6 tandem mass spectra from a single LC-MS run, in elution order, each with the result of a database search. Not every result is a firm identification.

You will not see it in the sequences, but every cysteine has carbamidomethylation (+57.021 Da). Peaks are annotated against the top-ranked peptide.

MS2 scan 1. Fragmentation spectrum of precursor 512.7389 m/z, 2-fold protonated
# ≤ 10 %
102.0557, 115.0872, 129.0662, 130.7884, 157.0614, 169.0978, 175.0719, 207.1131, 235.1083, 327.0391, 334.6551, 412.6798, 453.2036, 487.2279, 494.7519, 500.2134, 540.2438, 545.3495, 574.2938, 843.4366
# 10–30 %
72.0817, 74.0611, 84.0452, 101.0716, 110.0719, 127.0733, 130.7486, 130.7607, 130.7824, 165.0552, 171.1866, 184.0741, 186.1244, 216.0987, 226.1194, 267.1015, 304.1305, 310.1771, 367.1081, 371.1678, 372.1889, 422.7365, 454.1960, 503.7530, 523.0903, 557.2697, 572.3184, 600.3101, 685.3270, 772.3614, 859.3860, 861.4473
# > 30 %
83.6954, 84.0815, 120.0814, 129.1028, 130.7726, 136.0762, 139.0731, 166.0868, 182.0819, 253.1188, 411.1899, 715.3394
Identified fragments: 166.09 (y1 +F) | 253.12 (y2 +S) | 186.12 (b2 +GK) | 372.19 (b4 +AD) | 557.27 (b6 +GQ) | 685.33 (b7 +Q) | 772.36 (b8 +S) | 859.39 (b9 +S) | 235.11 (y2-H2O) | 169.10 (b2-NH3) | 540.24 (b6-NH3) | 334.66 (b7-NH3++) | 84.05 (imm(Q-NH3)) | 84.08 (imm(K-NH3)) | 101.07 (imm(Q)) | 120.08 (imm(F))
Best candidate: GKADGQQSSF
Assignment confidence: 95%
Matched intensity: 32% | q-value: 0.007 | Observed mass: 1023.463 Da | Order not shown by the fragments: G1-K2, A3-D4, G5-Q6

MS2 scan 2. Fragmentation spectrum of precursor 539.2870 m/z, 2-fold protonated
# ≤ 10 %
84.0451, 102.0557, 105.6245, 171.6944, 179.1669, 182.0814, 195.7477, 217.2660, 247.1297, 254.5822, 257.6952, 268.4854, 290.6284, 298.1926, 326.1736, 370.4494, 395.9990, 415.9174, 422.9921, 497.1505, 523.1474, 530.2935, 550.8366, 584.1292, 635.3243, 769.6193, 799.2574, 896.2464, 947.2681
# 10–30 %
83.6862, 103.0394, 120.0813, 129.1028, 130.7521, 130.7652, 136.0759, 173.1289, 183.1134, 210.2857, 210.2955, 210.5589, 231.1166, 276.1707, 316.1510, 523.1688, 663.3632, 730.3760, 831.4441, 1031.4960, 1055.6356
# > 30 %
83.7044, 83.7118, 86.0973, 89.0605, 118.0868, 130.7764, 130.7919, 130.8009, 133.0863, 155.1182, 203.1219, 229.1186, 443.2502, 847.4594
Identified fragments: 118.09 (y1 +V) | 247.13 (y2 +E) | 443.25 (y4 +PV) | 847.46 (y7 +FKE) | 231.12 (b2 +VM) | 635.32 (b5 +FKE) | 831.44 (b7 +PV) | 229.12 (y2-H2O) | 203.12 (a2) | 326.17 (int. EPV) | 84.05 (imm(E-H2O)) | 102.06 (imm(E)) | 120.08 (imm(F))
Best candidate: VMFKEPVEV
Assignment confidence: 75%
Observed mass: 1076.559 Da

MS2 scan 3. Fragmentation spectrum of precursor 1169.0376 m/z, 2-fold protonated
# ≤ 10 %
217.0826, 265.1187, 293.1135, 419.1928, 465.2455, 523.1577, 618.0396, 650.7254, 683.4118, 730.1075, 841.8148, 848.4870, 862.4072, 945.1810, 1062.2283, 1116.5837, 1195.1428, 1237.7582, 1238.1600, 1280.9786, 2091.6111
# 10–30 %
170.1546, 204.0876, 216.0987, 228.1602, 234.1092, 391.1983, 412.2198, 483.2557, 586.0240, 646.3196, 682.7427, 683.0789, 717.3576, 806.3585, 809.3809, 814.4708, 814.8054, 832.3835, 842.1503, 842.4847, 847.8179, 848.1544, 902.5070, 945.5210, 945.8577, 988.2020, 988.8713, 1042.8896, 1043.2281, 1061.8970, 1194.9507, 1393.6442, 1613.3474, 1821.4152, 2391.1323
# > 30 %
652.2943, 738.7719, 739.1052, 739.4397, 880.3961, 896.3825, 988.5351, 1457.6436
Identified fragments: 234.11 (y2 +SQ) | 652.29 (y6) | 896.38 (y8 +PM(ox)) | 1457.64 (y13) | 809.38 (b8) | 216.10 (y2-H2O) | 217.08 (y2-NH3) | 832.38 (y8-CH4SO) | 1393.64 (y13-CH4SO) | 862.41 (b9-H2O) | 412.22 (int. PATAA) | 419.19 (int. PTGY) | 483.26 (int. PATAAA)
Best candidate: YAYPATAAAPMIGYPM(ox)PTGYSQ
Assignment confidence: 40%
Other contenders: YAYPATAAAPM(ox)IGYPMPTGYSQ (20%)
Localization is not certain.
Observed mass: 2336.061 Da

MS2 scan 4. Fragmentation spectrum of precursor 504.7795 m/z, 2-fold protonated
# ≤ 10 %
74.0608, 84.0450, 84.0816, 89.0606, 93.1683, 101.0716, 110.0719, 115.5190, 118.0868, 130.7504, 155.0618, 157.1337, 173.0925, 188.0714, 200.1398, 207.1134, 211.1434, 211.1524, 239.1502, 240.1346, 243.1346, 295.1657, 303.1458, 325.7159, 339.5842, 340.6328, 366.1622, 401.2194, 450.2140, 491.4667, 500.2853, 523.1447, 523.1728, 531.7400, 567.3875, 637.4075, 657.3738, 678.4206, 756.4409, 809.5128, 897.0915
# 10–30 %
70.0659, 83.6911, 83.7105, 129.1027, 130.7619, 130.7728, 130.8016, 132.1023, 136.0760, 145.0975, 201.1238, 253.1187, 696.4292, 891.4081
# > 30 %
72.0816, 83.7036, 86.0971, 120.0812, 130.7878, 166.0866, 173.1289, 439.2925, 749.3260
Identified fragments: no assignments
Best candidate: unassigned
Observed mass: 1007.544 Da

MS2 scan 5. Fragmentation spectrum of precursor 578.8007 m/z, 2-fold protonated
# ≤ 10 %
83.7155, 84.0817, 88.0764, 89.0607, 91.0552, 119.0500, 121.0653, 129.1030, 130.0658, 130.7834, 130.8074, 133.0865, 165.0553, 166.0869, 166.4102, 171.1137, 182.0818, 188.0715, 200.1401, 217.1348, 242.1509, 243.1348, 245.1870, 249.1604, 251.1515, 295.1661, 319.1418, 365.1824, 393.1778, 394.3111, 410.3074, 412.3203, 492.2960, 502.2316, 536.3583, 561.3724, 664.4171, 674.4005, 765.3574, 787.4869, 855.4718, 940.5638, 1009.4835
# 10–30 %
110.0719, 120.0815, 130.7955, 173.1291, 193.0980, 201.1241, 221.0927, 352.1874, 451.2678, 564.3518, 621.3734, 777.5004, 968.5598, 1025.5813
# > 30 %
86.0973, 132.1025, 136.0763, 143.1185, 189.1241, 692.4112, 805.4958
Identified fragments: no assignments
Best candidate: not identified
Observed mass: 1155.587 Da
Part of the spectrum fits: SLLHLGALYGI (2+), giving 132.10 (y1) | 189.12 (y2) | 201.12 (b2) | 352.19 (y3) | 451.27 (b4) | 564.35 (b5) | 621.37 (b6) | 692.41 (b7) | 805.50 (b8) | 968.56 (b9) | 1025.58 (b10)

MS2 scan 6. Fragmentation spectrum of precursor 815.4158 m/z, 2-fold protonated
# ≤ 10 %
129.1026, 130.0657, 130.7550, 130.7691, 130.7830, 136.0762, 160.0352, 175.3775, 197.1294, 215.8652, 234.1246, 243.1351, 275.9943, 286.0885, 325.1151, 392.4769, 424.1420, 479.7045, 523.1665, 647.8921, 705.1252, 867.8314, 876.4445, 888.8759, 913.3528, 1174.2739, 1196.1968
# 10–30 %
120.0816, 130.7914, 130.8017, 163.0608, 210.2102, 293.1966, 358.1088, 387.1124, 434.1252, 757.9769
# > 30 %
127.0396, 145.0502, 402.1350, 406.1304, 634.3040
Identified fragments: no assignments
Best candidate: unassigned
Observed mass: 1628.817 Da

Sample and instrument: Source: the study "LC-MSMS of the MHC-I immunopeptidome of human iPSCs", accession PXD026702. Derived from Homo sapiens. Cell pellets lysed in detergent buffer, MHC-I complexes immunoprecipitated with W6/32 beads, acid-eluted, peptides desalted on C18 stage tips; nanoLC C18 (56 or 106 min gradient) on Q Exactive HF, positive mode, top-20 DDA. No protease was used to prepare these peptides. Spectra from Q Exactive HF.